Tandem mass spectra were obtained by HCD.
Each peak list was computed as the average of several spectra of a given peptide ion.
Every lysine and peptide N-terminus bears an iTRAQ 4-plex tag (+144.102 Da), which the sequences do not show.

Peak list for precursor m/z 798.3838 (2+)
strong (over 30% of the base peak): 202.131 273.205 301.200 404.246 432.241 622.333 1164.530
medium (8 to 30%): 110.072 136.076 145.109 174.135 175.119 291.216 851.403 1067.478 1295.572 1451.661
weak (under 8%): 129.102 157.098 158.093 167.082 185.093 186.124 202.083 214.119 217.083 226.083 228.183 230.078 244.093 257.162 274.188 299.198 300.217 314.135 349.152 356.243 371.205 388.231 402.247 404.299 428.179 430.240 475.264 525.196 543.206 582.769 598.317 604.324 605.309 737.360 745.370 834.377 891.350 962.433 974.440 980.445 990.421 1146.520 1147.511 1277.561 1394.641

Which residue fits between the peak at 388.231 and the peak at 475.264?
The two peaks differ by 87.033; this matches serine (S), residue mass 87.032.

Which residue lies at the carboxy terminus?
That is arginine (R).

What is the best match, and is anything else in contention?
  GVMPSENDFSNVR (99%)

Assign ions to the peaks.
301.200  b2
1164.530  y10
432.241  b3
622.333  y5
202.131  b1
273.205  a2
404.246  a3
175.119  y1
1295.572  y11
174.135  a1
851.403  y7
1067.478  y9
145.109  tag ion
543.206  int(PSEND)
1147.511  y10-NH3
1146.520  y10-H2O
475.264  y4
974.440  b8
980.445  y8
582.769  y10^2
737.360  y6
274.188  y2
371.205  y3-NH3
1394.641  y12
388.231  y3
158.093  y1-NH3
217.083  int(SE)
185.093  int(PS)
834.377  y7-NH3
428.179  int(PSEN)
244.093  int(EN)
257.162  y2-NH3
604.324  y5-H2O
962.433  y8-H2O
605.309  y5-NH3
157.098  int(PS-CO)
745.370  b6
314.135  int(PSE)
167.082  int(PS-H2O)
230.078  int(ND)
598.317  b5-H2O
202.083  int(SN)
214.119  int(NV)
186.124  int(NV-CO)
1277.561  y11-H2O
349.152  int(FSN)
226.083  int(EN-H2O)

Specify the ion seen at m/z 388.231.
At m/z 388.231 the ion is y3, which denotes the last 3 residues (NVR), charge 1+.

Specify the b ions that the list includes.
b1, b2, b3, b6 and b8.